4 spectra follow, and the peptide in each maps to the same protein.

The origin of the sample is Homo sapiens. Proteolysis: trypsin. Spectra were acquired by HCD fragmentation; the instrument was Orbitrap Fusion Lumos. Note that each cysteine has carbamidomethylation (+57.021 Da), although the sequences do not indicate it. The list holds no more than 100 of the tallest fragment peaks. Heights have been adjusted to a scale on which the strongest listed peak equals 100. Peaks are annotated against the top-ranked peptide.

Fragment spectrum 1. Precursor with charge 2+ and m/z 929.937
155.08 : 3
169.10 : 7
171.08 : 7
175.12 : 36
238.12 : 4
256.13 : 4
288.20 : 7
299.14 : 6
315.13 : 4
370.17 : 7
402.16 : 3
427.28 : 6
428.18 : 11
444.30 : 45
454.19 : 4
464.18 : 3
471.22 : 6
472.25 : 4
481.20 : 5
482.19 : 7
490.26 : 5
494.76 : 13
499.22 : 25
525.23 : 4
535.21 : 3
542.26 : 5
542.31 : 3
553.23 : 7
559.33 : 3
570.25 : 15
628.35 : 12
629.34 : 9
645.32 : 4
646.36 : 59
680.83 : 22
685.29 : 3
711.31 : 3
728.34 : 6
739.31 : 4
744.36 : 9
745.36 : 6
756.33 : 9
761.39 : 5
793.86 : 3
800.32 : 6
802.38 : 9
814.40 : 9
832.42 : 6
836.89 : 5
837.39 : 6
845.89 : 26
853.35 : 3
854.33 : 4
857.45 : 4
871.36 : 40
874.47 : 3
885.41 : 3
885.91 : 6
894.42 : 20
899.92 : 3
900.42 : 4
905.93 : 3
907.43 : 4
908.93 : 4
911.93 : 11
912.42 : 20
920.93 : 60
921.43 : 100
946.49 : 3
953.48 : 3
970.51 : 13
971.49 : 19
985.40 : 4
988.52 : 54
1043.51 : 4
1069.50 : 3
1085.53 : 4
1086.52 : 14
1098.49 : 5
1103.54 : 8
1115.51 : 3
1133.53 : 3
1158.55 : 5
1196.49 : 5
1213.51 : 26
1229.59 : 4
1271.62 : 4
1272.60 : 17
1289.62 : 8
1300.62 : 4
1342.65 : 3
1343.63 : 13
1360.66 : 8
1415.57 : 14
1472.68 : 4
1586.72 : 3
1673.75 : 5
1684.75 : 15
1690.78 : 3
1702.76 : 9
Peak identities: y1 (175.12), y3 (444.30), y4 (559.33), y5 (646.36), y6 (761.39), y7 (874.47), y8 (988.52), y8 2+ (494.76), y9 (1103.54), y10 (1289.62), y10 2+ (645.32), y11 (1360.66), y11 2+ (680.83), y12 2+ (745.36), y13 2+ (802.38), y14 (1690.78), y14 2+ (845.89), y15 2+ (894.42), b2 (169.10), b3 (256.13), b4 (370.17), b5 (499.22), b6 (570.25), b7 (756.33), b8 (871.36), b9 (985.40), b10 (1098.49), b11 (1213.51), b13 (1415.57), b15 (1684.75), y3-NH3 (427.28), y4-NH3 (542.31), y5-H2O (628.35), y5-NH3 (629.34), y6-NH3 (744.36), y7-NH3 (857.45), y8-H2O (970.51), y8-NH3 (971.49), y9-H2O (1085.53), y9-NH3 (1086.52), y10-H2O (1271.62), y10-NH3 (1272.60), y11-H2O (1342.65), y11-NH3 (1343.63), y12-NH3 (1472.68), y13-NH3 (1586.72), y13-NH3 2+ (793.86), y14-NH3 (1673.75), y14-H2O 2+ (836.89), y14-NH3 2+ (837.39), y15-H2O 2+ (885.41), y15-NH3 2+ (885.91), b3-H2O (238.12), b5-H2O (481.20), b5-NH3 (482.19), b6-NH3 (553.23), b7-NH3 (739.31), b8-H2O (853.35), b8-NH3 (854.33), b11-NH3 (1196.49), a5 (471.22), a6 (542.26), a7 (728.34), precursor-H2O 2+ (920.93), precursor-NH3 2+ (921.43), internal PSN (299.14), internal NEA (315.13), internal SNEA (402.16), internal PSNE (428.18), internal SDIR (472.25), internal PSNEAW (685.29)
Best hit: APSNEAWDNLDSDIRR, probability 0.99

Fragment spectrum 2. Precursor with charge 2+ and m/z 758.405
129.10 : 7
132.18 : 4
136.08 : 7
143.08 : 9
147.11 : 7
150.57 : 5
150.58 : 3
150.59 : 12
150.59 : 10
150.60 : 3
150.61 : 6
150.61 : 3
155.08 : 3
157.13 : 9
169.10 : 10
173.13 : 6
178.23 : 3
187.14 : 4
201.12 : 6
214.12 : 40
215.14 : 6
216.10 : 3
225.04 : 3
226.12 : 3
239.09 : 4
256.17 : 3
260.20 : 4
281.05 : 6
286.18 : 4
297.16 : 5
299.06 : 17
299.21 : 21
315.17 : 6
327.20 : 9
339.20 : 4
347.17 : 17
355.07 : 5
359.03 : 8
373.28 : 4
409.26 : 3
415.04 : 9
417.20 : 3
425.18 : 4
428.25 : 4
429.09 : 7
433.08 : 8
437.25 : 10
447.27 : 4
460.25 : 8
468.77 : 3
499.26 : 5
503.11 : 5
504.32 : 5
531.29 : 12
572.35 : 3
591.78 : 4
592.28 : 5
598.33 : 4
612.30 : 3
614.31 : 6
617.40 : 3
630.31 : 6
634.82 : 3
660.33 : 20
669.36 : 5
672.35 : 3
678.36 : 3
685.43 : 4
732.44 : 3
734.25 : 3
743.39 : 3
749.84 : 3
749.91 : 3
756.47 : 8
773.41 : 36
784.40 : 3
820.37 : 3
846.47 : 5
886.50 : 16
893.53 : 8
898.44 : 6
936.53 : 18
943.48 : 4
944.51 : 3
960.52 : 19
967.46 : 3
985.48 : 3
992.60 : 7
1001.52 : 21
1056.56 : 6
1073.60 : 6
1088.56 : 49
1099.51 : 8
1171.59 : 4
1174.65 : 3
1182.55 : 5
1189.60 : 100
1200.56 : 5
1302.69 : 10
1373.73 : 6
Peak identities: y3 (347.17), y4 (460.25), y5 (531.29), y6 (660.33), y7 (773.41), y8 (886.50), y9 (1001.52), y10 (1088.56), y11 (1189.60), y12 (1302.69), y13 (1373.73), b2 (143.08), b3 (214.12), b4 (327.20), b5 (428.25), b7 (630.31), b8 (743.39), b11 (1056.56), y11-H2O (1171.59), y13-H2O 2+ (678.36), b7-H2O (612.30), a4 (299.21), internal IT-CO (187.14), internal IT (215.14), internal AAI (256.17), internal AIT (286.18), internal ITSD (417.20)
Best hit: AAAITSDILEALGRD, probability 0.99

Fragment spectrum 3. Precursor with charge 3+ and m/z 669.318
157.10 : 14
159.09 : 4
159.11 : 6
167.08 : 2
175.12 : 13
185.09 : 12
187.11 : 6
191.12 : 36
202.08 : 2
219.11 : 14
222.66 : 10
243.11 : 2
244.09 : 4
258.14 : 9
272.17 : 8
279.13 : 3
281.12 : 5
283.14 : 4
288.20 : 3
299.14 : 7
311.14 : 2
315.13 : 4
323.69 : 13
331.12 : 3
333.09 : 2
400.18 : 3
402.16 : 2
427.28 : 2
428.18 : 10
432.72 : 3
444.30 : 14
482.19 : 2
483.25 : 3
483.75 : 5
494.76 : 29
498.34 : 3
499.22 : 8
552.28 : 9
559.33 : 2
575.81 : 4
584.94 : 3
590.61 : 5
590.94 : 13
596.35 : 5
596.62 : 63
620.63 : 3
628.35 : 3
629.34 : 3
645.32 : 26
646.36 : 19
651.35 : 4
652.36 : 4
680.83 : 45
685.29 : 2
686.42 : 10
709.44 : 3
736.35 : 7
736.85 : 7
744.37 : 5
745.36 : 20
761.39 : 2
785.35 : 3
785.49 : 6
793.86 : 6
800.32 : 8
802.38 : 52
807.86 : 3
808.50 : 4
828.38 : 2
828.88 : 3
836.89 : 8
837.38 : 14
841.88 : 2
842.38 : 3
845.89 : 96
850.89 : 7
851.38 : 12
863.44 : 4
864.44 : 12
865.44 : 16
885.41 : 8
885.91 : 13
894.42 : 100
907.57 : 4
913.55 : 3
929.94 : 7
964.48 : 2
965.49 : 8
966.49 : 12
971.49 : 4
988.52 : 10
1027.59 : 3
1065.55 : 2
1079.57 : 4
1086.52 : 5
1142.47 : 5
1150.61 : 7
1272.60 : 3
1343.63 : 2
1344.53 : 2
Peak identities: y1 (175.12), y3 (444.30), y3 2+ (222.66), y4 (559.33), y5 (646.36), y5 2+ (323.69), y6 (761.39), y8 (988.52), y8 2+ (494.76), y9 2+ (552.28), y10 2+ (645.32), y11 2+ (680.83), y12 2+ (745.36), y13 2+ (802.38), y14 2+ (845.89), y15 2+ (894.42), y15 3+ (596.62), y16 2+ (929.94), b2 (219.11), y3-NH3 (427.28), y5-H2O (628.35), y5-NH3 (629.34), y6-NH3 (744.37), y8-NH3 (971.49), y9-NH3 (1086.52), y10-NH3 (1272.60), y11-NH3 (1343.63), y12-H2O 2+ (736.35), y13-NH3 2+ (793.86), y14-H2O 2+ (836.89), y14-NH3 2+ (837.38), y15-H2O 2+ (885.41), y15-NH3 2+ (885.91), a2 (191.12), internal PS-CO (157.10), internal PS-H2O (167.08), internal PS (185.09), internal SN (202.08), internal NE (244.09), internal PSN-H2O (281.12), internal PSN (299.14), internal NEA (315.13), internal SNE (331.12), internal SNEA (402.16), internal PSNE (428.18), internal PSNEA (499.22), internal PSNEAW (685.29), imm(W) (159.09), y12-H2O 2+ 13C (736.85)
Best hit: FAPSNEAWDNLDSDIRR, probability 0.99

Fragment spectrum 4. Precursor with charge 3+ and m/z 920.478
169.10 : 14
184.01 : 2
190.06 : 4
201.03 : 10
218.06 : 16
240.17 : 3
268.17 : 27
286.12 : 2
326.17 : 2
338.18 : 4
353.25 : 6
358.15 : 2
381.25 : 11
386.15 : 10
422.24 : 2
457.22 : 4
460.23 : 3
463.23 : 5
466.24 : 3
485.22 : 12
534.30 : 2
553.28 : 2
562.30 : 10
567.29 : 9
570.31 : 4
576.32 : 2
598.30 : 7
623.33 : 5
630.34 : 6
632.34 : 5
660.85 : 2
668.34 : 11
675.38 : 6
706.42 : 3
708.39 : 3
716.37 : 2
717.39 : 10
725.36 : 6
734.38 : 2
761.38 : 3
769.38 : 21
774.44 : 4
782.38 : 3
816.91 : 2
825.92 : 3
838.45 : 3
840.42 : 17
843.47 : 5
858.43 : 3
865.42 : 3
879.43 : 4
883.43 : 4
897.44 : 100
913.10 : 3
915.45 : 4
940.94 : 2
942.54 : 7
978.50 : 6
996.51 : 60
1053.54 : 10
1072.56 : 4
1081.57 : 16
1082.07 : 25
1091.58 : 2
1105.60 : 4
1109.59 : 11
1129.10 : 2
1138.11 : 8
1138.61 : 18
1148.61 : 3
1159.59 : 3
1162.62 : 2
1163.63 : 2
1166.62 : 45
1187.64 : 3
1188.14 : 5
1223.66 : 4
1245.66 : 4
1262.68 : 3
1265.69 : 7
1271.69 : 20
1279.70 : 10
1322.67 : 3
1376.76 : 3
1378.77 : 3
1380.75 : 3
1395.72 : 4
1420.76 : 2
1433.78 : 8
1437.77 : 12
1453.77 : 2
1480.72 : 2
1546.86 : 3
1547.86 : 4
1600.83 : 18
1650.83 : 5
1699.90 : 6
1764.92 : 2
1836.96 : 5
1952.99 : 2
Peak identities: y2 (338.18), y3 (466.24), y4 (567.29), y5 (668.34), y6 (769.38), y7 (840.42), y8 (897.44), y9 (996.51), y10 (1109.59), y11 (1166.62), y12 (1279.70), y13 (1380.75), y14 (1437.77), y15 (1600.83), y16 (1699.90), y17 (1836.96), y20 2+ (1081.57), y21 2+ (1138.11), y22 2+ (1187.64), y24 2+ (1271.69), b2 (218.06), b4 (386.15), b5 (485.22), b6 (598.30), b11 (1159.59), b14 (1480.72), b16 (1650.83), b16 2+ (825.92), y8-H2O (879.43), y9-H2O (978.50), y10-H2O (1091.58), y11-H2O (1148.61), y12-NH3 (1262.68), y14-NH3 (1420.76), y20-H2O 2+ (1072.56), y21-H2O 2+ (1129.10), b16-H2O 2+ (816.91), a2 (190.06), a4 (358.15), a5 (457.22), a6 (570.31), internal PA (169.10), internal PAV (268.17), internal PID (326.17), internal PAVL (381.25), internal PIDH (463.23), internal PIDHV (562.30), internal PIDHVY (725.36), y20 2+ 13C (1082.07), y21 2+ 13C (1138.61), y22 2+ 13C (1188.14)
Best hit: GCPAVLPIDHVYGTLGIVGATTTQRY, probability 0.99

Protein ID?
Periostin (POSTN, Q15063).

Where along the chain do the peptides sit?
GCPAVLPIDHVYGTLGIVGATTTQRY (91-116), FAPSNEAWDNLDSDIRR (135-151), APSNEAWDNLDSDIRR (136-151), AAAITSDILEALGRD (252-266).

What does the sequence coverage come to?
7% coverage, from 58 of 836 residues.